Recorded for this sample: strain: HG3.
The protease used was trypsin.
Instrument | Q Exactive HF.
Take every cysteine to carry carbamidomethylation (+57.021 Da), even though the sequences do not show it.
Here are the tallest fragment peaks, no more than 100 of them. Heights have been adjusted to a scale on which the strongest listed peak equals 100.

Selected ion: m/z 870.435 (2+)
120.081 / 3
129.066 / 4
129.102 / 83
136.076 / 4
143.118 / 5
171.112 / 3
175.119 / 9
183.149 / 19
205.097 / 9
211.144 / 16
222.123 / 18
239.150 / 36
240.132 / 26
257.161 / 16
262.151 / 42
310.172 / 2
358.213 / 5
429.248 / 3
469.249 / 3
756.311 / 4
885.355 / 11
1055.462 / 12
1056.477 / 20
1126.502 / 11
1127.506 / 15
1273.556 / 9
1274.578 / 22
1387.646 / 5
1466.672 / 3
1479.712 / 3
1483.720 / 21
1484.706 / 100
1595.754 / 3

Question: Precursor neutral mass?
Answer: 1738.855 Da, calculated as (m/z − 1.00728) × 2.

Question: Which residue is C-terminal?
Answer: Arginine, symbol R.

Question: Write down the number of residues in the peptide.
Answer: Residue count: 15.

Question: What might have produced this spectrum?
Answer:
1) KQPLFAGIEYSEDSR, probability 0.99

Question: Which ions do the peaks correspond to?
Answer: 262.151 -> y2, 239.150 -> b2-H2O, 240.132 -> b2-NH3, 1483.720 -> y13, 257.161 -> b2, 1055.462 -> y9, 885.355 -> y7, 1126.502 -> y10, 1273.556 -> y11, 175.119 -> y1, 358.213 -> internal PLF, 136.076 -> immonium Y, 756.311 -> y6, 429.248 -> internal PLFA, 120.081 -> immonium F, 1466.672 -> y13-NH3

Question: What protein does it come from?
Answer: Probable malate:quinone oxidoreductase (mqo, A0A4Y4B1B1, Microbacterium maritypicum), residues 135 to 149.